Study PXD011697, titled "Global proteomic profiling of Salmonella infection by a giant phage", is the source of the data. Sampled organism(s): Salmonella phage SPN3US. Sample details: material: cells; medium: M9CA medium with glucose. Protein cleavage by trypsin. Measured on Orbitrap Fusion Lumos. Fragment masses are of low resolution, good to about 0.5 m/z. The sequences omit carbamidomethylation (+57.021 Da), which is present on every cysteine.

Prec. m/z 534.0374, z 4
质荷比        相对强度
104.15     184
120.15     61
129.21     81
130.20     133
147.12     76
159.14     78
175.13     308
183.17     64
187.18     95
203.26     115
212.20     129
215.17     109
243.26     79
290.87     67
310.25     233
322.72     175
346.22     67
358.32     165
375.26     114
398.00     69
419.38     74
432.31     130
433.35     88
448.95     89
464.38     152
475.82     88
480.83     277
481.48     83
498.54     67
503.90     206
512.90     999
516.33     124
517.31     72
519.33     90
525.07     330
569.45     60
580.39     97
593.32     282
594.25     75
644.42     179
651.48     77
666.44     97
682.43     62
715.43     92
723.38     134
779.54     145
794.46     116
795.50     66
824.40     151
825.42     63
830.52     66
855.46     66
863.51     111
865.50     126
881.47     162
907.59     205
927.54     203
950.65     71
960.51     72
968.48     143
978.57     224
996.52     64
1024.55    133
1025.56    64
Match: MAQGERPLILPPDAPM(ox)RPK
P(correct): 99%
Modifications: oxidation on M16 | Theoretical neutral mass: 2132.1235 Da | Matched intensity: 43% | Backbone bonds with an ion: 9 of 18 | Observed mass: 2132.120 Da
Fragment matches: 104.15 (Imm-M), 129.21 (y1-H2O), 130.20 (y1-NH3), 147.12 (y1), 175.13 (a2), 203.26 (b2), 322.72 (y5++), 358.32 (y6++), 464.38 (y8++), 512.90 (y9++), 569.45 (y10++), 644.42 (y5), 682.43 (y12++), 715.43 (y6), 830.52 (y7), 855.46 (a8), 865.50 (b8-H2O), 927.54 (y8), 978.57 (b9-H2O), 996.52 (b9), 1024.55 (y9), 1025.56 (y9 isotope)